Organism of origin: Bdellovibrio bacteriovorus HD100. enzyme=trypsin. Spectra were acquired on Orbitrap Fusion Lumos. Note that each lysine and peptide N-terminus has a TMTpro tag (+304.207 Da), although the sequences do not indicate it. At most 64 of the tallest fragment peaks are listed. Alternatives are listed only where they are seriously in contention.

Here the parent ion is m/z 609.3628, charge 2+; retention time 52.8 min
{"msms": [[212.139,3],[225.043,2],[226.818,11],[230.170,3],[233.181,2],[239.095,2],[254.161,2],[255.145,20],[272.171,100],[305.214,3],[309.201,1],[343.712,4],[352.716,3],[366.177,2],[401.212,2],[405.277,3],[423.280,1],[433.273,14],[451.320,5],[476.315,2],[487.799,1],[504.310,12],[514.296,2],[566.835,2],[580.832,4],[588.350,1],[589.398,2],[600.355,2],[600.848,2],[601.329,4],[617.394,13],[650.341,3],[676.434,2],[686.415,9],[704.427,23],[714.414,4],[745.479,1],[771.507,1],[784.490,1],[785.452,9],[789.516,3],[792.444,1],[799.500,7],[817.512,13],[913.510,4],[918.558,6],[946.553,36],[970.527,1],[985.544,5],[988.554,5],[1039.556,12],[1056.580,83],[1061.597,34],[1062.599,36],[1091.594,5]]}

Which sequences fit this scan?
QALSLEPR (near certain)

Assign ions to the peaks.
254.161 y2-H2O, 255.145 y2-NH3, 272.171 y2, 305.214 tag ion, 401.212 y3, 405.277 a1, 433.273 b1, 476.315 a2, 504.310 b2, 514.296 y4, 589.398 a3, 600.355 prec-H2O^2, 600.848 prec-NH3^2, 601.329 y5, 617.394 b3, 676.434 a4, 686.415 b4-H2O, 704.427 b4, 714.414 y6, 785.452 y7, 789.516 a5, 799.500 b5-H2O, 817.512 b5, 918.558 a6, 946.553 b6

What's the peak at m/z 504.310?
The ion b2 gives the peak at m/z 504.310; it corresponds to the first 2 residues (QA), charge 1+.